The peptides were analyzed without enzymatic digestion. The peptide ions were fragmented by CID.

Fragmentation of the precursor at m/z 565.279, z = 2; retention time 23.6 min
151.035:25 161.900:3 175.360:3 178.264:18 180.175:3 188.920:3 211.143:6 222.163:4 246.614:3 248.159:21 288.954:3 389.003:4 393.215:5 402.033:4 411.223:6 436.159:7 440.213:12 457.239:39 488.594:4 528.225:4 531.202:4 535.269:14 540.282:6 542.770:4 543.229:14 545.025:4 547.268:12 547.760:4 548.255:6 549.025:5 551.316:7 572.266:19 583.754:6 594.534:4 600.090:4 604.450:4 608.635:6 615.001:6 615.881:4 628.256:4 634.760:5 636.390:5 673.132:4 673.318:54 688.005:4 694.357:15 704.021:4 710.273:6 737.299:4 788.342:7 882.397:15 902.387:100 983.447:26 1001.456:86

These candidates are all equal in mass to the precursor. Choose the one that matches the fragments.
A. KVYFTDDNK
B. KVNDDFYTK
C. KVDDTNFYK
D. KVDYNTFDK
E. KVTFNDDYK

B. How many b and y ions match? 3 for A, 10 for B, 5 for C, 3 for D and 3 for E.

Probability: 99%
Assignments:
mz,ion
248.159,y2
411.223,y3
673.318,y5
788.342,y6
902.387,y7
1001.456,y8
457.239,b4
572.266,b5
882.397,b7
983.447,b8
393.215,y3-18
540.282,y4-18
211.143,b2-17
440.213,b4-17